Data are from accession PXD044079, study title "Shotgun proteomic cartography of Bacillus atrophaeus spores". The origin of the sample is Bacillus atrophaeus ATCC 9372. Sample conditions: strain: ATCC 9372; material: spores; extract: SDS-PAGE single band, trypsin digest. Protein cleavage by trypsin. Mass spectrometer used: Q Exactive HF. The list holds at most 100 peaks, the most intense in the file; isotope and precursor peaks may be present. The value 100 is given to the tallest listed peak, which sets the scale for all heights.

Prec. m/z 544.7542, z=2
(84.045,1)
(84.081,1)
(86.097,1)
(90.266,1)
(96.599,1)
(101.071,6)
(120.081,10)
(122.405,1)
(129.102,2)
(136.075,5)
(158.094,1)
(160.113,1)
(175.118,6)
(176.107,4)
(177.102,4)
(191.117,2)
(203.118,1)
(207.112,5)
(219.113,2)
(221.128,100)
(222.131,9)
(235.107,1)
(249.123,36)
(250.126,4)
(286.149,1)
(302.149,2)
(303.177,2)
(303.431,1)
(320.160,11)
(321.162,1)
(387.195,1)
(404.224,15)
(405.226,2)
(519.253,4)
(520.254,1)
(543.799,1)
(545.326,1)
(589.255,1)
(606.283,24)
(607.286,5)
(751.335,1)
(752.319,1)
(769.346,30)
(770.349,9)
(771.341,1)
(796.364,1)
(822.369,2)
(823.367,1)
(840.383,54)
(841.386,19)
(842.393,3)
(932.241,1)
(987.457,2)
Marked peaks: 175.118: y1, 303.177: y2, 404.224: y3, 519.253: y4, 606.283: y5, 769.346: y6, 840.383: y7, 987.457: y8, 249.123: b2, 320.160: b3, 158.094: y1-NH3, 286.149: y2-NH3, 387.195: y3-NH3, 589.255: y5-NH3, 751.335: y6-H2O, 752.319: y6-NH3, 822.369: y7-H2O, 302.149: b3-H2O, 221.128: a2, 191.117: internal FA-CO, 207.112: internal AY-CO, 219.113: internal FA, 235.107: internal AY, 84.045: Q-NH3 immonium, 101.071: Q immonium, 120.081: F immonium, 136.075: Y immonium, 222.131: a2 13C, 250.126: b2 13C, 321.162: b3 13C, 405.226: y3 13C, 520.254: y4 13C, 607.286: y5 13C, 770.349: y6 13C, 823.367: y7-H2O 13C, 841.386: y7 13C, 842.393: y7 13C2
Putative peptide: TFAYSDTQR
How sure: 0.99
Alternatives: none close
Molecular formula: C47H69N13O17 | Monoisotopic mass: 1087.4934 Da | Mass error: +0.4 ppm | Backbone bonds with an ion: 8 of 8 | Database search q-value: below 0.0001 | Protein match: Catalase (BATR1942_17275, A0ABM5M2Q5) | Neutral mass: 1087.494 Da | Order not fixed by the main ion series: none